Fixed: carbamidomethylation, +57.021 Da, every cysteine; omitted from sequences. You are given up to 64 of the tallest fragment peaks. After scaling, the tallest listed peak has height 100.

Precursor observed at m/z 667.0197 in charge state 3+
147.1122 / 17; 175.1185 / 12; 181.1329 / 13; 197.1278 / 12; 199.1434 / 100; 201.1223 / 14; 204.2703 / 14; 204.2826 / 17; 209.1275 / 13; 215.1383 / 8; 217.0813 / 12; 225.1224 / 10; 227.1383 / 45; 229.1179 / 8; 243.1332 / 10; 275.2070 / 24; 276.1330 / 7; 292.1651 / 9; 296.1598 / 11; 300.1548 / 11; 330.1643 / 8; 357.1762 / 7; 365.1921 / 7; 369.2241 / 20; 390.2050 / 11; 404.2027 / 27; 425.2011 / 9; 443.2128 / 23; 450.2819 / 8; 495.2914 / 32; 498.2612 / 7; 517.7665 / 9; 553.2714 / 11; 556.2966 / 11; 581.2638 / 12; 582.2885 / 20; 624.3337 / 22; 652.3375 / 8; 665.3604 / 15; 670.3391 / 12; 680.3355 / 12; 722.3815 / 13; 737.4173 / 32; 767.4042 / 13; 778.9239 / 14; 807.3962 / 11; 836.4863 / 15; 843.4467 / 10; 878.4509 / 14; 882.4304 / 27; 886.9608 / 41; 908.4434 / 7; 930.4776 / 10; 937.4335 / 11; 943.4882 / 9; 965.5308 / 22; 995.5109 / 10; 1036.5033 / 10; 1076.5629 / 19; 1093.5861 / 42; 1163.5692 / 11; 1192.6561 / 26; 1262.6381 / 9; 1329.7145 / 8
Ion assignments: y1 +K (147.1122) | y2 +K (275.2070) | y4 +GY (495.2914) | y5 +E (624.3337) | y6 +L (737.4173) | y7 +V (836.4863) | y8 +E (965.5308) | y9 +Q (1093.5861) | y10 +V (1192.6561) | y11 +H (1329.7145) | y11^2 (665.3604) | y12^2 +N (722.3815) | y13^2 +L (778.9239) | y14^2 +E (843.4467) | y15^2 +S (886.9608) | y16^2 +S (930.4776) | b2 +[Delta:H(2)C(2)]-LS (227.1383) | b4 +SE (443.2128) | b5 +L (556.2966) | b6 +N (670.3391) | b7 +H (807.3962) | b7^2 (404.2027) | b9^2 +VQ (517.7665) | b10 +E (1163.5692) | b10^2 (582.2885) | b11 +V (1262.6381) | y9-NH3 (1076.5629) | y15-NH3^2 (878.4509) | b2-H2O (209.1275) | b3-H2O (296.1598) | b4-H2O (425.2011) | a2 (199.1434) | EV-CO internal (201.1223) | EL-CO internal (215.1383) | SE internal (217.0813) | EL-H2O internal (225.1224) | EV internal (229.1179) | EL internal (243.1332) | YK internal (292.1651) | LEG internal (300.1548) | SEL internal (330.1643) | ELN internal (357.1762) | LNH internal (365.1921)
Peptide candidates:
  [Delta:H(2)C(2)]-LSSELNHVQEVLEGYKK (likely, 80%)
  anything else (unlikely, 20%)
Observed mass: 1998.037 Da

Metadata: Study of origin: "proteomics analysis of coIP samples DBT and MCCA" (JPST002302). Sample origin: Mus musculus. The digest was prepared with trypsin. Precursors were fragmented using HCD; instrument: Q Exactive.